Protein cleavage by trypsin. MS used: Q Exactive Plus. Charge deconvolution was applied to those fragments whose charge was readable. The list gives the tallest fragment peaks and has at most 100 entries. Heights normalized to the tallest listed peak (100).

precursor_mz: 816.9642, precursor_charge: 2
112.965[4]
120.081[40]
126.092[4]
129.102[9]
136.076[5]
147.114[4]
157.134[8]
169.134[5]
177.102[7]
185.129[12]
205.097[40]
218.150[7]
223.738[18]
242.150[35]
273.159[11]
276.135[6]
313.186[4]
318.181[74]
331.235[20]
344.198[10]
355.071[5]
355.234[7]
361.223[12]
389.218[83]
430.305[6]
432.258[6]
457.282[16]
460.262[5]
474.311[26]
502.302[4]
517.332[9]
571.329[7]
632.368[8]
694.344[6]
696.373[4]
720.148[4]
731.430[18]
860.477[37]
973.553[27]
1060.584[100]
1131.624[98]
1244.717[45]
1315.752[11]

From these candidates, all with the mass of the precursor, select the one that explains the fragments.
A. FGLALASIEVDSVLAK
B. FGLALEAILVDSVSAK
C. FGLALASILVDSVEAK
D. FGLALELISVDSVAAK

The answer is A. The number of matched b and y ions is 17 for A, 9 for B, 12 for C and 9 for D.

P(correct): 99%
Peak annotations: 120.081 imm F, 129.102 y1-H2O, 147.114 y1, 157.134 LA-CO internal, 177.102 a2, 185.129 LA internal, 205.097 b2, 218.150 y2, 242.150 GLA internal, 318.181 b3, 331.235 y3, 355.234 GLAL internal, 361.223 a4, 389.218 b4, 430.305 y4, 474.311 a5, 502.302 b5, 517.332 y5, 632.368 y6, 731.430 y7, 860.477 y8, 973.553 y9, 1060.584 y10, 1131.624 y11, 1244.717 y12, 1315.752 y13